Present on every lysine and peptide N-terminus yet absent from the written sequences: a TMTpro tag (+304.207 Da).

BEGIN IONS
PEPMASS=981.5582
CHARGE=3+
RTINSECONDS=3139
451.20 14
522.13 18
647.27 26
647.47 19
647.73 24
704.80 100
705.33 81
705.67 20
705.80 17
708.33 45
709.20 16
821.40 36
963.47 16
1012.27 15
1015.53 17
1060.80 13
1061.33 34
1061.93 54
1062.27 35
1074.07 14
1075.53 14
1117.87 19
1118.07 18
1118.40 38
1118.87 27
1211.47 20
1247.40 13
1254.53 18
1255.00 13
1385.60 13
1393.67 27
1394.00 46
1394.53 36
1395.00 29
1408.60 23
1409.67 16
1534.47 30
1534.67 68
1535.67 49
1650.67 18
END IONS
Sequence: IQSLKDDPSQSTNVLGEAK
Assignment confidence: 90%
Modified residues: only the fixed ones
Formula: C109[13C]21H219N27[15N]6O42
Precursor mass error: -0.5 ppm
Matched intensity: 48%
Cleavages seen: 7 of 18
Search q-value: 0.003
Organism: Staphylococcus aureus
Observed mass: 2941.653 Da
Cleavage: one end was not made by the enzyme
Ions assigned:
ion	m/z
y1	451.20
y2	522.13
b6++	647.27
b7++	704.80
y4	708.33
y4 M+1	709.20
y5	821.40
b13++	1012.27
b14++	1061.93
b15++	1118.40
b17++	1211.47
y18-NH3++ or y18-H2O++	1254.53
b7	1408.60
b7 M+1	1409.67
y12	1534.67
y12 M+1	1535.67

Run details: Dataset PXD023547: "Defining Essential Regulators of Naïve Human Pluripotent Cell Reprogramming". Biological source: Homo sapiens. Sample conditions: material: pluripotent stem cell chromatin; extract: anti-PCGF3+5 chromatin immunoprecipitation (RIME). The digestion used trypsin. Instrument: Orbitrap Fusion Lumos (fragmentation by CID). MS2 resolution: low (0.5 m/z tolerance).